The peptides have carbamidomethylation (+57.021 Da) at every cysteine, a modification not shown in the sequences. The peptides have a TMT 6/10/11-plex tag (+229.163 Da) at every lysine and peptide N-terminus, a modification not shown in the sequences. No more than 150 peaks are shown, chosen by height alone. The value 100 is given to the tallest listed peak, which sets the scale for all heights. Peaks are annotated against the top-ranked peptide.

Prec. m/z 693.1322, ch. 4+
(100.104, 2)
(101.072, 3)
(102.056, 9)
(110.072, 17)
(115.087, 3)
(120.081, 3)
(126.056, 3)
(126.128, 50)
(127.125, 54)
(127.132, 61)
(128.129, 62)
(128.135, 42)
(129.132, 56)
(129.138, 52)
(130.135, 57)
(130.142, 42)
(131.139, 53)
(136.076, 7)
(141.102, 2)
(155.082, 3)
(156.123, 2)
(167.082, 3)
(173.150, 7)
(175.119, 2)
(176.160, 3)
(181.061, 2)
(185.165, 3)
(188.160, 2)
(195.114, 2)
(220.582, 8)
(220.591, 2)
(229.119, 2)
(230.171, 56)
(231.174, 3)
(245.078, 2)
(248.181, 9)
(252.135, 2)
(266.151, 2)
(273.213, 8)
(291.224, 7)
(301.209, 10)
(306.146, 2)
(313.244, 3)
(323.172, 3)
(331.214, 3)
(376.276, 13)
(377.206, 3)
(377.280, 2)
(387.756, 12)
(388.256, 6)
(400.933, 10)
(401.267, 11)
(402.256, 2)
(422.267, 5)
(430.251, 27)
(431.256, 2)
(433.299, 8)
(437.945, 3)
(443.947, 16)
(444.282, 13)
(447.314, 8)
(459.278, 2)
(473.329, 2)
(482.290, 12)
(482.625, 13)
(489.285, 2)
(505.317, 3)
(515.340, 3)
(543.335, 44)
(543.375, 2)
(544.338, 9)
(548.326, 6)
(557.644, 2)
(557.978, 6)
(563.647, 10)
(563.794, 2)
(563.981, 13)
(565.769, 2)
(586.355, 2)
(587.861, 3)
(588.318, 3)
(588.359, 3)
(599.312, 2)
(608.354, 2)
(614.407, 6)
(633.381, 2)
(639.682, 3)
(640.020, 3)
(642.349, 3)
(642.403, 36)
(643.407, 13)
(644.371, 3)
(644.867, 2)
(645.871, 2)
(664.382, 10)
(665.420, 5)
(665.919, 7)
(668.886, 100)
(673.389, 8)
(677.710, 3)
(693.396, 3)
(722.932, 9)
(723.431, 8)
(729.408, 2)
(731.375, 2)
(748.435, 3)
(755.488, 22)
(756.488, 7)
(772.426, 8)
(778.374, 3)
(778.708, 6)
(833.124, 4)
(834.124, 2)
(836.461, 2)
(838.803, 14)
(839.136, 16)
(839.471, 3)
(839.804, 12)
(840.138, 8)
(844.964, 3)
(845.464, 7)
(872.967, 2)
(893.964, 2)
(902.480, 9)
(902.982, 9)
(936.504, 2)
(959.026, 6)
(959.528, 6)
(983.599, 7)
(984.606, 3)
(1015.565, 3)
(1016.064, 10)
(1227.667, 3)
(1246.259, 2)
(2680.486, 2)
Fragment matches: 376.276 -> y1 +K, 505.317 -> y2 +E, 331.214 -> y3 2+ +R, 387.756 -> y4 2+ +L, 301.209 -> b1 +A, 430.251 -> b2 +E, 543.335 -> b3 +L, 642.403 -> b4 +V, 755.488 -> b5 +L, 983.599 -> b7 +ID, 1227.667 -> b9 +ED, 643.407 -> y3-H2O, 422.267 -> y5-H3PO4 2+, 665.420 -> y7-H3PO4 2+, 722.932 -> y8-H3PO4 2+, 844.964 -> y10-H3PO4 2+, 902.480 -> y11-H3PO4 2+, 959.026 -> y12-H3PO4 2+, 1015.565 -> y13-H3PO4 2+, 273.213 -> a1, 402.256 -> a2, 515.340 -> a3, 614.407 -> a4, 102.056 -> E immonium, 230.171 -> whole tag, 126.128 -> reporter, 127.125 -> reporter, 127.132 -> reporter, 128.129 -> reporter, 128.135 -> reporter, 129.132 -> reporter, 129.138 -> reporter, 130.135 -> reporter, 130.142 -> reporter, 131.139 -> reporter, 231.174 -> whole tag isotope, 377.280 -> y1 isotope, 388.256 -> y4 2+ isotope, 431.256 -> b2 isotope, 544.338 -> b3 isotope, 665.919 -> y7-H3PO4 2+ isotope, 723.431 -> y8-H3PO4 2+ isotope, 756.488 -> b5 isotope, 902.982 -> y11-H3PO4 2+ isotope, 959.528 -> y12-H3PO4 2+ isotope, 984.606 -> b7 isotope
First choice: AELVLIDEDDEKS(+79.97)LREK (very strong, 99%)
Mods: phosphorylation on S13
Calculated mass: 2768.4817 Da
Intensity explained: 63%
Cleavages seen: 11 of 16
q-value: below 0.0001
Measured neutral mass: 2768.500 Da

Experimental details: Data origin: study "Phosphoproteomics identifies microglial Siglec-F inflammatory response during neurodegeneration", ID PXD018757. Sampled organism(s): Mus musculus. Digestion enzyme: trypsin. Fragmentation was done with HCD.